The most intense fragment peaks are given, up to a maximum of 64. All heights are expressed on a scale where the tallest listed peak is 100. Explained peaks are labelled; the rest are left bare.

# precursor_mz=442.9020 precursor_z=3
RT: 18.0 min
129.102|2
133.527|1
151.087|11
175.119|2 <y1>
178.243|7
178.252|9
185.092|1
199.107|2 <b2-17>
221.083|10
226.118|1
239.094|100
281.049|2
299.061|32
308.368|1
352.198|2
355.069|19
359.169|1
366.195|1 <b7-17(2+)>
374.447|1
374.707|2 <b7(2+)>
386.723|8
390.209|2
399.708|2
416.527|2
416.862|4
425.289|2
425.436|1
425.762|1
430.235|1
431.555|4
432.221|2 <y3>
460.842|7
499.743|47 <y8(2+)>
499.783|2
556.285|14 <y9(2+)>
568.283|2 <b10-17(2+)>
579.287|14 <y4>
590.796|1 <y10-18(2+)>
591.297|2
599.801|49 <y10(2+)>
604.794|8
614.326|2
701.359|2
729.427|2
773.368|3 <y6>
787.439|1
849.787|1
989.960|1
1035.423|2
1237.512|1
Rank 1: KSLPQGHFQER - firm
Mods: none | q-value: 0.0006 | Protein: Transcription termination factor 2 (TTF2, Q9UNY4) | Taxon: Homo sapiens | Neutral mass: 1325.684 Da

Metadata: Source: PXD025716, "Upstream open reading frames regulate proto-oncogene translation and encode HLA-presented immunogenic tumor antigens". The sample derives from Homo sapiens. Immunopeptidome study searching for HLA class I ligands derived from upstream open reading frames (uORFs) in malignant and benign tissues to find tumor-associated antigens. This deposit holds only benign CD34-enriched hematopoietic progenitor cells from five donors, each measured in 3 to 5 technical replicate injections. Recorded for this sample: material: CD34-enriched hematopoietic progenitor cells from mobilized blood; clinical group: benign (no hematological malignancy); extract: HLA class I peptides (W6/32 immunoaffinity); method: nano-LC-MS/MS, Orbitrap Fusion Lumos, CID, positive. No protease was added before measurement. MS2 fragmentation method: CID.